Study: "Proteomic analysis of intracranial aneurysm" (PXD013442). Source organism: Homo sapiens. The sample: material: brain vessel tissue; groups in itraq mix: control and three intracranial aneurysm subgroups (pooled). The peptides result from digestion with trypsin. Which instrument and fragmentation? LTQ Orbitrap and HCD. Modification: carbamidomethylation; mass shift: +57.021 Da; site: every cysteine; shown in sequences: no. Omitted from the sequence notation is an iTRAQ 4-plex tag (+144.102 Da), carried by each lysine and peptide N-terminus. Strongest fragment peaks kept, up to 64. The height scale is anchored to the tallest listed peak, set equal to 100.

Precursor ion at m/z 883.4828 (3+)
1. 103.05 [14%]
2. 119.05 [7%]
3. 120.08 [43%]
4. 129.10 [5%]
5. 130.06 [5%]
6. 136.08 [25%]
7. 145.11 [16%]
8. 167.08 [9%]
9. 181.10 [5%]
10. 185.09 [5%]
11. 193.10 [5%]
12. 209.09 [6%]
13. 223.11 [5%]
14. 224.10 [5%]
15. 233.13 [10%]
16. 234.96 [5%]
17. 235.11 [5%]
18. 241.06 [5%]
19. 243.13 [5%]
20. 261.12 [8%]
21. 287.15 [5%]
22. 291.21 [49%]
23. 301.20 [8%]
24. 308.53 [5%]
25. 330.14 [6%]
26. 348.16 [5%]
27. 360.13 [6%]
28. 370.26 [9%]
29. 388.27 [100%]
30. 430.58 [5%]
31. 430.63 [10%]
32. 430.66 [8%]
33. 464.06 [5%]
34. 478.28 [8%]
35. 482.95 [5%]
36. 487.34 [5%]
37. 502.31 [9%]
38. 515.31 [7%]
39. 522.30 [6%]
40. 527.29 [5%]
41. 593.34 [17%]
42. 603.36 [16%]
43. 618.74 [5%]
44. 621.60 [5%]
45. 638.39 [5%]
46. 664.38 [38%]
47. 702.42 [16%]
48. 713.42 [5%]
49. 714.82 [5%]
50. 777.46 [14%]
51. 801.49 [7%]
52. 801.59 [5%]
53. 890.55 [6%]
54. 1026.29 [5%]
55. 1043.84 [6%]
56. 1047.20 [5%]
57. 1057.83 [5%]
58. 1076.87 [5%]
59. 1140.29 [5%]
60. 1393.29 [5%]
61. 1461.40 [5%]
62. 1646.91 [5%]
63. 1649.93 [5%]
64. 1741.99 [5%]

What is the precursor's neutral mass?
Evaluating 3 × (m/z − 1.00728) gives 2647.427 Da.

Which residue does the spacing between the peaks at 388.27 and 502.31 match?
Here the gap is 114.04, a match for asparagine (N) with its residue mass of 114.04.

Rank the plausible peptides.
YTIAALLSPYSYSTTAVVTNPK
ID confidence: confident, 99%

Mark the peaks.
* 388.27 = y(2)
* 291.21 = y(1)
* 664.38 = b(5)
* 136.08 = imm Y
* 593.34 = b(4)
* 603.36 = y(4)
* 145.11 = whole tag
* 702.42 = y(5)
* 777.46 = b(6)
* 233.13 = int. PY-CO
* 370.26 = y(2)-H2O
* 167.08 = int. SP-H2O
* 502.31 = y(3)
* 261.12 = int. PY
* 801.49 = y(6)
* 890.55 = b(7)
* 522.30 = b(3)
* 330.14 = int. SPY-H2O
* 185.09 = int. SP
* 348.16 = int. SPY

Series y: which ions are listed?
y1, y2, y3, y4, y5 and y6.